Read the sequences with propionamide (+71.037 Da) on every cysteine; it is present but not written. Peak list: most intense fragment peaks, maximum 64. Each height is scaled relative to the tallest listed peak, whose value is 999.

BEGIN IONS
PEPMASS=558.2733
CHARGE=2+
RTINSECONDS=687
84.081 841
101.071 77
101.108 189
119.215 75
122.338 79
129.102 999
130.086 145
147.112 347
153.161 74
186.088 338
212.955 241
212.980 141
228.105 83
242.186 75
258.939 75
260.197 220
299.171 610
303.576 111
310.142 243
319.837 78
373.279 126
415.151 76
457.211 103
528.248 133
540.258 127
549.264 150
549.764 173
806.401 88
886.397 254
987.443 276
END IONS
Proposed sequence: KTTQEAFM[Dioxidation]K (probable)
Modified residues: dioxidation on M8
Chemical formula: C47H78N12O17S
Theoretical neutral mass: 1114.5329 Da
Precursor error: -0.7 ppm
Bonds covered: 6 of 8
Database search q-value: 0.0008
Fragment annotation: immonium K-NH3 (84.08) | immonium Q (101.07) | a1+ (101.11) | y1-H2O+ (129.10) | y1-NH3+ (130.09) | y1+ (147.11) | y2+ (310.14) | y3+ (457.21) | y4+ (528.25) | precursor-H2O++ (549.26) | precursor-NH3++ (549.76) | b7+ (806.40) | y7+ (886.40) | y8+ (987.44)

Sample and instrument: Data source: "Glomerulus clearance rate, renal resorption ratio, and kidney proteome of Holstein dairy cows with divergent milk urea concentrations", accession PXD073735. Organism: Bos taurus. The sample: strain: German Holstein; material: kidney cortex and medulla; medium: total mixed ration, 15% crude protein. The protein sample was treated with trypsin for digestion. Which instrument? Q Exactive HF.